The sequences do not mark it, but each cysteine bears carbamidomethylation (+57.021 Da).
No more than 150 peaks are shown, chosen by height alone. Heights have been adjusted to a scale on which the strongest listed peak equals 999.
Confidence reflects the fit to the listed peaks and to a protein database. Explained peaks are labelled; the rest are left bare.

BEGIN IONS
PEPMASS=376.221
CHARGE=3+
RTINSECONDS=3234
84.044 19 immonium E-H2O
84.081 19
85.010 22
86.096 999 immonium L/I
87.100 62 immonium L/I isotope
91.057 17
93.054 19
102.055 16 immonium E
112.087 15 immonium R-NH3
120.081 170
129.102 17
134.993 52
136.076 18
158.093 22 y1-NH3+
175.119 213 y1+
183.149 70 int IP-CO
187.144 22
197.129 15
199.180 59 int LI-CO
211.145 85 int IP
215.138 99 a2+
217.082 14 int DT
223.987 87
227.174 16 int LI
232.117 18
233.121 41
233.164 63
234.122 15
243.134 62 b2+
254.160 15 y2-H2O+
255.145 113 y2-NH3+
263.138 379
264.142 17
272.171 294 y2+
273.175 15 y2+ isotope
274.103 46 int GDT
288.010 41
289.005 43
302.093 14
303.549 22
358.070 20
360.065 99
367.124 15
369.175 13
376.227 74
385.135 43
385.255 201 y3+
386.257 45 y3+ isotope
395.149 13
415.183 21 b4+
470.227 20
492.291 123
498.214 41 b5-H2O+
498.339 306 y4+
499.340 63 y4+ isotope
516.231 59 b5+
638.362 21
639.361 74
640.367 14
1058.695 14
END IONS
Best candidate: LEGDTLIIPR
Conf.: 99%
Elemental formula: C50H87N13O16
Intensity explained: 64%
From protein: Basement membrane-specific heparan sulfate proteoglycan core protein (HSPG2, P98160)
Position in protein: 3258-3267
Stretches of unproven order: L1-E2, G3-D4

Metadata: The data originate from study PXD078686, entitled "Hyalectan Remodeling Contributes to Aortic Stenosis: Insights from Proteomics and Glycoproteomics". Origin (species): Homo sapiens. Recorded for this sample: material: aortic valve leaflet; extract: 4 M guanidine hydrochloride extract (core matrisome), deglycosylated. Enzyme used for proteolysis: trypsin. Note that the data were acquired on Q Exactive HF with HCD fragmentation.